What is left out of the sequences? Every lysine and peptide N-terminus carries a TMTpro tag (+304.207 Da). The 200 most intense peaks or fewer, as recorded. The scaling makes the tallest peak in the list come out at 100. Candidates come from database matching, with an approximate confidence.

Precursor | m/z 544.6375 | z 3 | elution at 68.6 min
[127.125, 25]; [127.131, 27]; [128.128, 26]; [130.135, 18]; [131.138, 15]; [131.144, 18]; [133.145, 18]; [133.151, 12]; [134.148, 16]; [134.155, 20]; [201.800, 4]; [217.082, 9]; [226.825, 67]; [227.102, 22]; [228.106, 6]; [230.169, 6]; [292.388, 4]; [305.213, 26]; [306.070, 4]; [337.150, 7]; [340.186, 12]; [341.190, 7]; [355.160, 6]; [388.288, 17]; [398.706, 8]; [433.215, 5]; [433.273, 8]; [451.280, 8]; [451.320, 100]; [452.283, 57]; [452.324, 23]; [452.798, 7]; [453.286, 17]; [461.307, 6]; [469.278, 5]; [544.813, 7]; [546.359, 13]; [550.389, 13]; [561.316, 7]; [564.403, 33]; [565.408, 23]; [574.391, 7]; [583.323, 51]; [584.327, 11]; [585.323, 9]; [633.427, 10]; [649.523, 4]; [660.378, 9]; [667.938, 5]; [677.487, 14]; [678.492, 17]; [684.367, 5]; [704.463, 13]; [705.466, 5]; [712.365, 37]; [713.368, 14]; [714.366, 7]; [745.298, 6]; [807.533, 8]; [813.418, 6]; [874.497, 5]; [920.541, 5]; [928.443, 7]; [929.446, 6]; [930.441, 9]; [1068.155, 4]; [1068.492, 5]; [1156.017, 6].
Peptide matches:
1) FMETDAS[-18.0106]LK - 90%
Molecular formula: C61[13C]14H120N12[15N]4O21S; Calculated mass: 1630.8886 Da; Precursor error: +1.3 ppm; Backbone bonds with an ion: 8 of 8; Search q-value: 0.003; Protein: Superoxide dismutase (sodB, Q6MHD3); Protein positions: 41-49
Peak identities: 127.125 = tag reporter | 127.131 = tag reporter | 128.128 = tag reporter | 130.135 = tag reporter | 131.138 = tag reporter | 131.144 = tag reporter | 133.145 = tag reporter | 133.151 = tag reporter | 134.148 = tag reporter | 134.155 = tag reporter | 217.082 = int(TD) | 305.213 = whole tag | 451.320 = y1 | 452.283 = b1 | 452.324 = y1 13C | 453.286 = b1 13C | 564.403 = y2 | 565.408 = y2 13C | 583.323 = b2 | 584.327 = b2 13C | 633.427 = y3 | 684.367 = a3 | 704.463 = y4 | 705.466 = y4 13C | 712.365 = b3 | 713.368 = b3 13C | 714.366 = b3 13C2 | 813.418 = b4 | 920.541 = y6 | 928.443 = b5 | 929.446 = b5 13C

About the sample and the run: The peptides come from proteins digested with trypsin. The data come from Orbitrap Fusion Lumos.